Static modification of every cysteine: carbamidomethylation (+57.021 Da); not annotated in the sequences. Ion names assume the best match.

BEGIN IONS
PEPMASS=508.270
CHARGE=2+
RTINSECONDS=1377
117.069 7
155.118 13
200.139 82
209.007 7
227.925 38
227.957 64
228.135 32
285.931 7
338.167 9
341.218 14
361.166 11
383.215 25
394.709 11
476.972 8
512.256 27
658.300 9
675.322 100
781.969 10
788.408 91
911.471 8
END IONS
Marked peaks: {"y3": 383.22, "y4": 512.26, "y5": 675.32, "y5++": 338.17, "y6": 788.41, "y6++": 394.71, "b2": 228.14, "b3": 341.22, "y5-NH3": 658.30, "a2": 200.14}
Rank 1: NLLYEHAR, 0.99
Intensity explained: 70%; Stretches of unproven order: N1-L2, H6-R8

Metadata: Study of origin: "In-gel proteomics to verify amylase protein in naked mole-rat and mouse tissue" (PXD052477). The study covers Mus musculus and Heterocephalus glaber. Cleavage enzyme: trypsin. How were the spectra acquired? On Orbitrap Exploris 480, using HCD.